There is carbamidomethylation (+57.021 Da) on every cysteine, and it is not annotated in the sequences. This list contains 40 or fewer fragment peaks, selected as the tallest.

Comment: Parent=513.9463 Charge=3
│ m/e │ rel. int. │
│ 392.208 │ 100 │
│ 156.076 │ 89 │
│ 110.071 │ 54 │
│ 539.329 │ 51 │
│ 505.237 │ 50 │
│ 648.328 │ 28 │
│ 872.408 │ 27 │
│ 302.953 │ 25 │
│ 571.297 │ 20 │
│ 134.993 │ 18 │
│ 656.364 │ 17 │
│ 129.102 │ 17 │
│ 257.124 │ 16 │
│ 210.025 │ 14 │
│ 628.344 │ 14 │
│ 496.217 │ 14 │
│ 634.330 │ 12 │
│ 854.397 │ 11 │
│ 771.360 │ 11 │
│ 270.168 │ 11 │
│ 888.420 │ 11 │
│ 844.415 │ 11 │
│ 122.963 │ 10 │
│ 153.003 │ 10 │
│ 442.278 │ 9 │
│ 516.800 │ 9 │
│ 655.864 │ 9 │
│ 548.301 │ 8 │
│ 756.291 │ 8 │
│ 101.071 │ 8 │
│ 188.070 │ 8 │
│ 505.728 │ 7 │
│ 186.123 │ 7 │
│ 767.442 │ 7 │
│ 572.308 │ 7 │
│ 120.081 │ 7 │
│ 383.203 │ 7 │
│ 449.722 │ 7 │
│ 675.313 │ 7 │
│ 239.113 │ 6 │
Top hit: RIWDTTQKEHLL 90%
Modified residues: none
Monoisotopic mass: 1538.8205 Da
Explained intensity: 15%
Cleavages seen: 3 of 11
Protein: WD repeat-containing protein 1 (WDR1, O75083)
Location: 83-94
Stretches of unproven order: R1-D4, Q7-H10
Fragment matches: Q immonium 101.071 | H immonium 110.071 | b4 571.297 | b10++ 648.328 | y6 767.442

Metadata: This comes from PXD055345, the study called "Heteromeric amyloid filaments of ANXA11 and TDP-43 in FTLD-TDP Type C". Taxon: Homo sapiens. For digestion, chymotrypsin was used. MS/MS on Q Exactive Plus, fragmentation by HCD.